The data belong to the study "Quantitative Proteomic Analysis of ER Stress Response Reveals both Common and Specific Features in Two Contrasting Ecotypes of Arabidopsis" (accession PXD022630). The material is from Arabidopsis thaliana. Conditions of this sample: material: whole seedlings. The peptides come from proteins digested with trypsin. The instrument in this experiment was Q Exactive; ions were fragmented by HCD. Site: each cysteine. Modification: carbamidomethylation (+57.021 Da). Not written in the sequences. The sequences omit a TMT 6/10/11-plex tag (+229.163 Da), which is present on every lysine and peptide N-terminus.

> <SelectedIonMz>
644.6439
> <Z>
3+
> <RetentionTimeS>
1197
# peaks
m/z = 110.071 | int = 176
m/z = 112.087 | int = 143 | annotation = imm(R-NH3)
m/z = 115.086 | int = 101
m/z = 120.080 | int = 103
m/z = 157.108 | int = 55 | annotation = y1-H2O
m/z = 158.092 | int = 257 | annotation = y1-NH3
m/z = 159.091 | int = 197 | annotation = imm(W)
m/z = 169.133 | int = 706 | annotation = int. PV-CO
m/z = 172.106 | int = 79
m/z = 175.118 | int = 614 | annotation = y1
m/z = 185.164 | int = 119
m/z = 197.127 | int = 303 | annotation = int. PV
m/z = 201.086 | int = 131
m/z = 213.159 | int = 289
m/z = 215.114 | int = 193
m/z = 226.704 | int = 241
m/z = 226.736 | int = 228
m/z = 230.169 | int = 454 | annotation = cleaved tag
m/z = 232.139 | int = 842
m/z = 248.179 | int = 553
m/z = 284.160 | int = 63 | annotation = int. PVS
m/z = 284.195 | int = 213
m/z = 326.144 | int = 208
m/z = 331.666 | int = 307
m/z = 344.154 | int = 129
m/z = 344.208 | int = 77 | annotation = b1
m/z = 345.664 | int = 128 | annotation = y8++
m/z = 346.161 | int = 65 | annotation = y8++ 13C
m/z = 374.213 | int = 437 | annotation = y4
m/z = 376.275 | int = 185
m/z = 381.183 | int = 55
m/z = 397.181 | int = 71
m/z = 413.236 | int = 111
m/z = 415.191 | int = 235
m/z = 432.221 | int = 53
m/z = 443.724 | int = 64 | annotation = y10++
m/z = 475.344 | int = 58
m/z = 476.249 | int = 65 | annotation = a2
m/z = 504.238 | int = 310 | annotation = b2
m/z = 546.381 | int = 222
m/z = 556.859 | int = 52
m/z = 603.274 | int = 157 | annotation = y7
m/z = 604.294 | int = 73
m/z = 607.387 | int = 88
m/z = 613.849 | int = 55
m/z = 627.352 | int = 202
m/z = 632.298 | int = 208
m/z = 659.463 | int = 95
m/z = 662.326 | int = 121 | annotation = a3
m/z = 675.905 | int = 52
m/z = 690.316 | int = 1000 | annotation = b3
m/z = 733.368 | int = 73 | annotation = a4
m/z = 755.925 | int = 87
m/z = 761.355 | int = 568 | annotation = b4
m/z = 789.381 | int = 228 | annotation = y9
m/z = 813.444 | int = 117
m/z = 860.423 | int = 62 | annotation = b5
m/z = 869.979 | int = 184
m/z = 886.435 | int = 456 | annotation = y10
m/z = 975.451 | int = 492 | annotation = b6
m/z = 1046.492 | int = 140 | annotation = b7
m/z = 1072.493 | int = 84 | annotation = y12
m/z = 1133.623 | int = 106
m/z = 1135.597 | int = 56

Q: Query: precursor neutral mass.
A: That works out to 1930.910 Da: (m/z − 1.00728) × 3.

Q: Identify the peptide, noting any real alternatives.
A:
1. NCWAVDAPVSGGDAGAR (confident)

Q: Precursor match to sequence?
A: Theory gives m/z 644.6459; the error is then -3.1 ppm.